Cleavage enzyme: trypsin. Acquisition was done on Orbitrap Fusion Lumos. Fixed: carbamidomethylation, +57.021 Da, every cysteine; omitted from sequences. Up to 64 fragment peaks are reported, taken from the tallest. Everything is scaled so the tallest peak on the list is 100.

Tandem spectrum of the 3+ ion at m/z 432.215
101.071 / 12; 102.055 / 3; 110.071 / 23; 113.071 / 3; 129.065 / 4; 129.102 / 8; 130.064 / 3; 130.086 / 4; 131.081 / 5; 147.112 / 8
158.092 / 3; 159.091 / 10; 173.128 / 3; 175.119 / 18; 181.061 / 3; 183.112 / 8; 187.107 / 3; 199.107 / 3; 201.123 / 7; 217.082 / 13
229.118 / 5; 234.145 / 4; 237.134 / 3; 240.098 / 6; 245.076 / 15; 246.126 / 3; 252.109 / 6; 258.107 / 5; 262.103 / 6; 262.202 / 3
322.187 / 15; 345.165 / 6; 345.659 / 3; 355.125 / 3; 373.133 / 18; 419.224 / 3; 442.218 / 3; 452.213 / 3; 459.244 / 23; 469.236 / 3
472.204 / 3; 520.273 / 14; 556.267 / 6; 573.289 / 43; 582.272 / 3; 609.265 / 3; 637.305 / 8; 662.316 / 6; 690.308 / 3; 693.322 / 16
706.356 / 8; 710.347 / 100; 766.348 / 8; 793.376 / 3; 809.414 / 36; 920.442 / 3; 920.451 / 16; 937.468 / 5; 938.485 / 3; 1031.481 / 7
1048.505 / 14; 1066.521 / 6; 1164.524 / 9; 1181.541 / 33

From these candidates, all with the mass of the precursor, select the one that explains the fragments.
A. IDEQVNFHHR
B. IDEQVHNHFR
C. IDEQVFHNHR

Candidate B.

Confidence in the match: very high, 99%
Annotation: y5 (710.35) | y4 (573.29) | y6 (809.41) | y9 (1181.54) | y3 (459.24) | Imm-H (110.07) | y1 (175.12) | int. DEQ (373.13) | y5-NH3 (693.32) | y7-NH3 (920.45) | int. DE (245.08) | y2 (322.19) | y8-H2O (1048.51) | int. DE-CO (217.08) | Imm-Q (101.07) | y9-NH3 (1164.52) | a2 (201.12) | int. HN (252.11) | y8 (1066.52) | int. EQ-H2O (240.10) | y4-NH3 (556.27) | y7 (937.47) | b2 (229.12) | int. EQ (258.11) | int. VH (237.13) | y3-NH3 (442.22) | int. DEQ-H2O (355.13) | Imm-E (102.06) | int. DEQV (472.20) | y1-NH3 (158.09) | y7^2 (469.24) | y9-H2O^2 (582.27)